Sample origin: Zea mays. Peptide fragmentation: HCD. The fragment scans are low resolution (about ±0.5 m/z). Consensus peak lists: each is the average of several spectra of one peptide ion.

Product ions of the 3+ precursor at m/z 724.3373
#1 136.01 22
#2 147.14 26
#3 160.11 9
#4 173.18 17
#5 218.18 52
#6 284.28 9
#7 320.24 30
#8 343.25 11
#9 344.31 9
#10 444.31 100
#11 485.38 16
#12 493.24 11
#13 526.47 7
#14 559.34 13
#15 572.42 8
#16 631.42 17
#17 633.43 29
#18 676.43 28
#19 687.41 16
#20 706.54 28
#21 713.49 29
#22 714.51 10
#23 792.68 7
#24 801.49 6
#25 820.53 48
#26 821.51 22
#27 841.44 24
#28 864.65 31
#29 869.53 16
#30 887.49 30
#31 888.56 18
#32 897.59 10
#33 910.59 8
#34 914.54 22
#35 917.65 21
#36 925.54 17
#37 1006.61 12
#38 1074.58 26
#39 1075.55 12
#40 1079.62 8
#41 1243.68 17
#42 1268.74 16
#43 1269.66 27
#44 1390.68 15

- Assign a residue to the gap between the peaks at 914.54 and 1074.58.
  Gap of 160.04 observed, consistent with residue mass 160.03 for cysteine (C) with carbamidomethylation.

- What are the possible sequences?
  {"SIHFSNSNPLC(cam)HAFDPEAK": "99%"}

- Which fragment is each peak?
  444.31 (y4), 218.18 (y2), 864.65 (b15²⁺), 320.24 (b3-H2O), 887.49 (b8), 706.54 (y6), 1074.58 (y9), 147.14 (y1), 914.54 (y8), 917.65 (y16²⁺), 888.56 (b8 isotope), 173.18 (a2), 869.53 (b8-H2O), 485.38 (b4), 559.34 (y5), 1075.55 (y9 isotope), 572.42 (b5), 1079.62 (b10-H2O)